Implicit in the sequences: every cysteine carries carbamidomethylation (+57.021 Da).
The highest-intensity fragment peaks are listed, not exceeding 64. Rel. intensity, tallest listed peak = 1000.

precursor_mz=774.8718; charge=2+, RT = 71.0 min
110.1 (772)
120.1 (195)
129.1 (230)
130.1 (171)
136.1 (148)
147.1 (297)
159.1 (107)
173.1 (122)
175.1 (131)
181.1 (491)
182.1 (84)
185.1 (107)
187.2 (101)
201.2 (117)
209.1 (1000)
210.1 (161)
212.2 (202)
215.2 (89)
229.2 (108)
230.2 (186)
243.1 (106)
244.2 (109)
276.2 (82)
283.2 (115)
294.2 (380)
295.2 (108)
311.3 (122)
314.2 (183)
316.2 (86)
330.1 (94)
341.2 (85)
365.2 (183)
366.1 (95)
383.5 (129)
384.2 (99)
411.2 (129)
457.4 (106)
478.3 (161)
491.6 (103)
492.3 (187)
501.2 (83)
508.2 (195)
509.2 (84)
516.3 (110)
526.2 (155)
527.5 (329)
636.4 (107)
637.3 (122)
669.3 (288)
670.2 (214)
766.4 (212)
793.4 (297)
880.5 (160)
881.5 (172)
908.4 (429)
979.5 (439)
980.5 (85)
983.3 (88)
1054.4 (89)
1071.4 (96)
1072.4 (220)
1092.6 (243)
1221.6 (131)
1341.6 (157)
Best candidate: HASDDE(+14.02)PFSALAFK (prob. 90%)
Mods: methylation on E6; Formula: C70H101N17O23; Theoretical neutral mass: 1547.7256 Da; Precursor mass error: +2.2 ppm; Backbone bonds with an ion: 9 of 13; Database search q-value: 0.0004; Precursor neutral mass: 1547.729 Da; Order taken from the database: H1-A2, S3-D4, P7-F8, S9-A10
Peaks accounted for: 120.1 Imm-F, 129.1 y1-H2O, 147.1 y1, 181.1 a2, 209.1 b2, 276.2 y2-H2O, 294.2 y2, 365.2 y3, 411.2 b4, 478.3 y4, 508.2 b5-H2O, 509.2 b5-H2O isotope, 526.2 b5, 636.4 y6, 669.3 b6, 880.5 y8, 1071.4 b10

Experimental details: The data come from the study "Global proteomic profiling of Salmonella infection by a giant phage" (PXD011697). The analysed material came from Salmonella phage SPN3US. The sample: material: cells; medium: M9CA medium with glucose. The sample was digested using trypsin. Which instrument? Orbitrap Fusion Lumos. MS2 resolution: low (0.5 m/z tolerance).